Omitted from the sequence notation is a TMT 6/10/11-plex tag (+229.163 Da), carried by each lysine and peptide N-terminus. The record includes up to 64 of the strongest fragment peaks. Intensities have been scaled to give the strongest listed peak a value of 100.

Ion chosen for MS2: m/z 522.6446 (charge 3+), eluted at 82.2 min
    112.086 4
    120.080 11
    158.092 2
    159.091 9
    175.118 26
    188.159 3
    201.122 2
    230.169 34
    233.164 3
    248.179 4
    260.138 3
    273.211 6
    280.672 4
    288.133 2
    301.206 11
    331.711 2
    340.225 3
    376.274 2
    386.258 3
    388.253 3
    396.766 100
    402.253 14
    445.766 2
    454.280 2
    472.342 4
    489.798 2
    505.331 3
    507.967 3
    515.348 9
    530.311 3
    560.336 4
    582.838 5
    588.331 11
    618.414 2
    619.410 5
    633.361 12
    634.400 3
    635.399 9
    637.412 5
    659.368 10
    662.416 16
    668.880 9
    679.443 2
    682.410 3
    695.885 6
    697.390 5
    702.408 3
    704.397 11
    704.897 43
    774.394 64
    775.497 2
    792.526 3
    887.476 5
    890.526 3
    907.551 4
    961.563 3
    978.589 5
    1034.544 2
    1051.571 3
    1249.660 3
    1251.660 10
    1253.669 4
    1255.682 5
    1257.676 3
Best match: SGSTLDGVSRK as its M+1 isotope (45%); alternatively anything else (55%)
Fragment assignments: immonium R-NH3 at 112.086 | cleaved tag at 230.169 | y_3-H2O++ at 301.206 | y_1 at 376.274 | y_5++ at 388.253 | y_6++ at 445.766 | y_2-NH3 at 515.348 | y_3 at 619.410 | y_5 at 775.497 | y_6 at 890.526

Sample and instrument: Species: Homo sapiens. The study asks how MEK inhibition changes the repertoire of MHC-I-presented peptides in NRAS or BRAF mutant melanoma cell lines. Quantitative immunopeptidomics, with ubiquitination and protein expression profiling, compared MEK inhibitor-treated cells with controls to find upregulated tumor antigens that can then be targeted with pMHC-specific T cell engagers and antibody drug conjugates. Experimental condition: strain: SK-MEL-28; material: melanoma cells. Cleaved with trypsin. Acquisition details: instrument Orbitrap Exploris 480, fragmentation HCD.